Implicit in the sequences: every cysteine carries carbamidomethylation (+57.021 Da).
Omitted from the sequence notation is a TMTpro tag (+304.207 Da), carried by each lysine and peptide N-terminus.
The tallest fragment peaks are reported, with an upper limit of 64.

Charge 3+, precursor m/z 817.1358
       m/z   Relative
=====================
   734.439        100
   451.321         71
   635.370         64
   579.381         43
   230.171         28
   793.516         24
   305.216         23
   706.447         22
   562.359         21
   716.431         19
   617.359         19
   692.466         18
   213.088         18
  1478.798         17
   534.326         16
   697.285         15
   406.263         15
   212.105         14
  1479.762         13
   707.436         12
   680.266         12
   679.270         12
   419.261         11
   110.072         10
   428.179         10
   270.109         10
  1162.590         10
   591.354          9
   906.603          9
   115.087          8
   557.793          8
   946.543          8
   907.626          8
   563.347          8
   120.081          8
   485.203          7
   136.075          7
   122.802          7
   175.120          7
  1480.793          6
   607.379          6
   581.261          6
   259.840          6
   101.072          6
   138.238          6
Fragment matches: {"y1": 451.32, "y2": 579.38, "y3": 692.47, "y4": 793.52, "y5": 906.60, "b1": 406.26, "b2": 534.33, "b3": 635.37, "b4": 734.44, "y2-NH3": 562.36, "b3-H2O": 617.36, "b4-H2O": 716.43, "a3": 607.38, "a4": 706.45, "int(PN)": 212.11, "int(PD)": 213.09, "int(DGP)": 270.11, "int(PNTD)": 428.18, "int(PNTDG)": 485.20, "imm Q": 101.07, "whole tag": 305.22}
Peptide: TQTVPNTDGPDLLTLQK - secure, 99%
Calculated monoisotopic mass: 2448.3721 Da | Mass error: +5.5 ppm | Share of listed intensity explained: 69% | Bond coverage: 9 of 16 | Protein: Cyclin-dependent kinase-like 5 (Cdkl5, Q3UTQ8) | Location: 790-806 | Taxon: Mus musculus | Measured neutral mass: 2448.386 Da | Residues whose order the peaks leave open: P5-L12

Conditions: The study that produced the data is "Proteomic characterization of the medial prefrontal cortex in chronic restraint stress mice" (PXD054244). Sampled organism(s): Mus musculus. The sample: material: medial prefrontal cortex. Enzymatic digestion was performed using trypsin. The experiment used Orbitrap Fusion Lumos as its mass spectrometer.